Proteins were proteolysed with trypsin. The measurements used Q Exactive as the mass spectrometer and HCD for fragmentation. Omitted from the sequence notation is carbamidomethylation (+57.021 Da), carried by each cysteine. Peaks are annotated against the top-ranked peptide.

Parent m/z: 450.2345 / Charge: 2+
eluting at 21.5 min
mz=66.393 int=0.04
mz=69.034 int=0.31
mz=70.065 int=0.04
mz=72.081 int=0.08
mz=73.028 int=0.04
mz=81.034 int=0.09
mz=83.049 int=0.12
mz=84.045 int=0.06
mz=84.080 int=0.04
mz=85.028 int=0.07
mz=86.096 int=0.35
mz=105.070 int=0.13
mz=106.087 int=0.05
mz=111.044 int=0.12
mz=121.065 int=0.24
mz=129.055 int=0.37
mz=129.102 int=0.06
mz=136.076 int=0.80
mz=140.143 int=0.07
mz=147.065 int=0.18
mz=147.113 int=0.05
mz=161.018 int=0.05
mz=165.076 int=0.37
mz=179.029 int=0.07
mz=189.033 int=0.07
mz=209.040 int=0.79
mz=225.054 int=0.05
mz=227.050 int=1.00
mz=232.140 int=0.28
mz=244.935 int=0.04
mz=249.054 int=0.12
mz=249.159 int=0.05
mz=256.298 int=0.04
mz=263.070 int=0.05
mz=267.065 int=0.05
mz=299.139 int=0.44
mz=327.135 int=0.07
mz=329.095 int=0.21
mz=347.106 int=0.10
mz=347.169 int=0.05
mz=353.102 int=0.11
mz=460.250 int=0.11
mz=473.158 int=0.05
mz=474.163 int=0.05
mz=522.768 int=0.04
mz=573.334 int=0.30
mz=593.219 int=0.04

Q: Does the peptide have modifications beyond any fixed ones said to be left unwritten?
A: No, none.

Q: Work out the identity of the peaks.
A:
mz,ion
86.096,imm(L/I)
136.076,imm(Y)
232.140,y2+
299.139,a2+
327.135,b2+
347.169,y3+
460.250,y4+
573.334,y5+

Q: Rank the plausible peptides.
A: YYLLDGR (confidence 95%)

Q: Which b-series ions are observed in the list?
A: b2.